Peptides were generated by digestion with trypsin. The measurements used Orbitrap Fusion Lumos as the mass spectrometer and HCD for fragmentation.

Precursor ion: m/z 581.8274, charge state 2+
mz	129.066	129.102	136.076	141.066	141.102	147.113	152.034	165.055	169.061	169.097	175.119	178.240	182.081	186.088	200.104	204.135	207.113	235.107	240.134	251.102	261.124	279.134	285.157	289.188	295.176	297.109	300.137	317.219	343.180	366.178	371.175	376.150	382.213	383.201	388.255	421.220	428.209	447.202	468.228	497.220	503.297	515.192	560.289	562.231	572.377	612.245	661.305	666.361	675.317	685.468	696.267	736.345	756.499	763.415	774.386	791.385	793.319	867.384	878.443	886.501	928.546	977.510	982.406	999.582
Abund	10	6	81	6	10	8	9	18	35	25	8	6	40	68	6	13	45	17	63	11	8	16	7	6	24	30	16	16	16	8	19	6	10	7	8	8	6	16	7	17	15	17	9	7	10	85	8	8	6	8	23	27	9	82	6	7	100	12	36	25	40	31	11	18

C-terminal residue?
The residue is lysine (K).

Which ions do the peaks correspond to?
  147.113 y1 +K
  289.188 y3 +AA
  388.255 y4 +V
  572.377 y6 +AL
  685.468 y7 +L
  756.499 y8 +A
  928.546 y10 +GD
  999.582 y11 +A
  235.107 b2 +YA
  129.102 y1-H2O
  207.113 a2
  136.076 imm(Y)

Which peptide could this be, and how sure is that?
1. YAGDALALVAAK 99%
Probable second peptide in the scan: APAMPPGGGMDY, charge 2, m/z 582.25; its peaks: b2 169.097, y1 182.081, b3 240.134, y2 297.109, b4 371.175, b5 468.228, y7 696.267, b9 736.345, y8 793.319, b10 867.384